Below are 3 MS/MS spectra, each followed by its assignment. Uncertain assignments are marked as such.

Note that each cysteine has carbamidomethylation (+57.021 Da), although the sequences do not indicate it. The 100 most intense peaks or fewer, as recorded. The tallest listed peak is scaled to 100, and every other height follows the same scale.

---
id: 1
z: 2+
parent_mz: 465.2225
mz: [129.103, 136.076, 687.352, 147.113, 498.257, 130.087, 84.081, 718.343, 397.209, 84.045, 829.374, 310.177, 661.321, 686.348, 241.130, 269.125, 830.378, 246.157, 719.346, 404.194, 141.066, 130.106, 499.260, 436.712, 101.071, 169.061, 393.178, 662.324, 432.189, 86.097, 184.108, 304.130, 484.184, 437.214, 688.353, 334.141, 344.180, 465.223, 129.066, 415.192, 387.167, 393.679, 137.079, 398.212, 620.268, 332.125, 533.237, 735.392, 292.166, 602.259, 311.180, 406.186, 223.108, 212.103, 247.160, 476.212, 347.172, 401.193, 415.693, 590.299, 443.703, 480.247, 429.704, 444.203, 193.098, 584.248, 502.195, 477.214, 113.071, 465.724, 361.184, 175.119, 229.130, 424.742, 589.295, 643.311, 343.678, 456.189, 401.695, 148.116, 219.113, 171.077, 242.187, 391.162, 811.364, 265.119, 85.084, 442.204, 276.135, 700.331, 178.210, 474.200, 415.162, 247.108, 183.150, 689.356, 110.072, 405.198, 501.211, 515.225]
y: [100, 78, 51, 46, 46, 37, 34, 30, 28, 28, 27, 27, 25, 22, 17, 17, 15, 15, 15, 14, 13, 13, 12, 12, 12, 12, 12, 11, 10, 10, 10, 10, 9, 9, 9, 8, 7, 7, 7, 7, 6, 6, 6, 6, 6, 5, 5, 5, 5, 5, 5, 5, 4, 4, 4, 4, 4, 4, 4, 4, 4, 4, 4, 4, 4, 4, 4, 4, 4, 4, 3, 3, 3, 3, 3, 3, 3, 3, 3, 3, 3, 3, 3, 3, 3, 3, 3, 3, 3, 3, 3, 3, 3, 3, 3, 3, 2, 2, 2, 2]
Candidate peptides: unidentified

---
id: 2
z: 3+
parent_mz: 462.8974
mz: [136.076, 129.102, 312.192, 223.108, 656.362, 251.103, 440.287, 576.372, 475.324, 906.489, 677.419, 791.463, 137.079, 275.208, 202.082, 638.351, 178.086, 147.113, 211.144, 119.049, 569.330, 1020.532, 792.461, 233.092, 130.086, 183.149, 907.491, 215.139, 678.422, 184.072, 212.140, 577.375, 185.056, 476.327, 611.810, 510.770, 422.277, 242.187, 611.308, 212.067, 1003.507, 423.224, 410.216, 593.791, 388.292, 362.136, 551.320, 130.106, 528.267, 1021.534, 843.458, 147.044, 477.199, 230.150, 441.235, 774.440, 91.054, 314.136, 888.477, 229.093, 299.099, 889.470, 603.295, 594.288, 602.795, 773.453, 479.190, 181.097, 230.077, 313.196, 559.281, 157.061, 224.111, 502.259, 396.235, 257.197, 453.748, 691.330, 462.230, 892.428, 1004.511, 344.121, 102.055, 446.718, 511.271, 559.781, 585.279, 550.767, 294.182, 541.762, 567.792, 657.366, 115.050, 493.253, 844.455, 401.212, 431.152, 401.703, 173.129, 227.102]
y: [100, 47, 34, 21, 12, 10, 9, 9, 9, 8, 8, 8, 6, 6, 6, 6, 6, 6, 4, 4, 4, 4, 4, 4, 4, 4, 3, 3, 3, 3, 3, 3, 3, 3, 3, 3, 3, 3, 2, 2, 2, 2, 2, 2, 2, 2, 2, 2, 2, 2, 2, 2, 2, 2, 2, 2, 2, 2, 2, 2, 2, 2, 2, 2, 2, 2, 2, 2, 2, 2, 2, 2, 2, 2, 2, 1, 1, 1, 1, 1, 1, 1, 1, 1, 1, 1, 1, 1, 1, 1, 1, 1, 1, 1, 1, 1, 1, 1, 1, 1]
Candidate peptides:
- YSNNN[+0.9840]NTTSLKK selected as M+2, 0.95
Share of listed intensity explained: 68%
Identified fragments: 147.113 y1, 275.208 y2, 388.292 y3, 475.324 y4, 576.372 y5, 677.419 y6, 791.463 y7, 396.235 y7^2, 906.489 y8, 453.748 y8^2, 1020.532 y9, 510.770 y9^2, 567.792 y10^2, 611.308 y11^2, 251.103 b2, 479.190 b4, 129.102 y1-H2O, 130.086 y1-NH3, 257.197 y2-H2O, 773.453 y7-H2O, 774.440 y7-NH3, 888.477 y8-H2O, 1003.507 y9-NH3, 502.259 y9-NH3^2, 559.281 y10-NH3^2, 602.795 y11-NH3^2, 233.092 b2-H2O, 223.108 a2, 462.230 precursor^3, 184.072 int SN-H2O, 202.082 int SN, 229.093 int NN, 230.077 int NN[+0.9840], 242.187 int LK, 344.121 int NNN[+0.9840], 431.152 int SNNN[+0.9840], 136.076 imm Y, 130.106 y1-H2O M+1, 137.079 imm Y M+1, 224.111 a2 M+1, 476.327 y4 M+1, 511.271 y9^2 M+1, 559.781 y10-NH3^2 M+1, 577.375 y5 M+1, 603.295 y11-NH3^2 M+1, 611.810 y11^2 M+1, 678.422 y6 M+1, 792.461 y7 M+1, 889.470 y8-H2O M+1, 907.491 y8 M+1, 1004.511 y9-NH3 M+1, 1021.534 y9 M+1

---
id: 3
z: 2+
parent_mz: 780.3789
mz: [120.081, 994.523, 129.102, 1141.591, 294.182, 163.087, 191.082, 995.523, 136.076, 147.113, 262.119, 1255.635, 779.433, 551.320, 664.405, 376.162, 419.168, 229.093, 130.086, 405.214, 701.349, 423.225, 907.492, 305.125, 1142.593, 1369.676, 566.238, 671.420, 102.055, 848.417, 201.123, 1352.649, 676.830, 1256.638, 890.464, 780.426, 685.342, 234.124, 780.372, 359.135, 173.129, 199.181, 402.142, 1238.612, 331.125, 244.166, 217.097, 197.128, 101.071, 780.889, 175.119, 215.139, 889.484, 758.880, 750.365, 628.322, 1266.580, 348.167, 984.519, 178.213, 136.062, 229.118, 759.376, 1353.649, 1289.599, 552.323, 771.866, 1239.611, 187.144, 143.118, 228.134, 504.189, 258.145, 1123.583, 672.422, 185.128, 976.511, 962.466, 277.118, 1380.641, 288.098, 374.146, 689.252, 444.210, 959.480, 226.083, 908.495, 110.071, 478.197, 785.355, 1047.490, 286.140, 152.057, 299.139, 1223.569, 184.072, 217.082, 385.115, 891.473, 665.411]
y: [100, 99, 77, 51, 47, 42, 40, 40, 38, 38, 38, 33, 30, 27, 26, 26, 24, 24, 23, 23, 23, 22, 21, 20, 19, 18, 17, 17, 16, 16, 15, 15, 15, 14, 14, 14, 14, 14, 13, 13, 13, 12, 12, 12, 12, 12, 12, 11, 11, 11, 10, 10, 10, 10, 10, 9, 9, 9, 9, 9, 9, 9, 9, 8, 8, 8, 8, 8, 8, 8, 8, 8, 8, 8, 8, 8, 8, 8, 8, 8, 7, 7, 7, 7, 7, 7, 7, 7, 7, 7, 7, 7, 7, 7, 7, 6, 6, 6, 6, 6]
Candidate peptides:
- [+42.0106]-FN[+0.9840]NFSQDLKEFK, 0.50
- [+42.0106]-FNNFSQDLKEFK selected as M+1, 0.40
Identified fragments (top candidate): 147.113 y1, 294.182 y2, 423.225 y3, 551.320 y4, 664.405 y5, 907.492 y7, 994.523 y8, 1141.591 y9, 1255.635 y10, 628.322 y10^2, 1266.580 b10, 129.102 y1-H2O, 130.086 y1-NH3, 405.214 y3-H2O, 889.484 y7-H2O, 890.464 y7-NH3, 976.511 y8-H2O, 1123.583 y9-H2O, 1238.612 y10-NH3, 1352.649 y11-H2O, 676.830 y11-H2O^2, 277.118 a2, 771.866 precursor-NH3^2, 780.372 precursor^2, 201.123 int DL-CO, 229.118 int DL, 234.124 int NF-CO, 258.145 int KE, 262.119 int NF, 331.125 int SQD, 444.210 int SQDL, 478.197 int FSQD, 101.071 imm Q, 102.055 imm E, 120.081 imm F, 552.323 y4 M+1, 665.411 y5 M+1, 891.473 y7-NH3 M+1, 908.495 y7 M+1, 995.523 y8 M+1, 1142.593 y9 M+1, 1239.611 y10-NH3 M+1, 1256.638 y10 M+1, 1353.649 y11-H2O M+1

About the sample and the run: The sample was taken from Borreliella burgdorferi. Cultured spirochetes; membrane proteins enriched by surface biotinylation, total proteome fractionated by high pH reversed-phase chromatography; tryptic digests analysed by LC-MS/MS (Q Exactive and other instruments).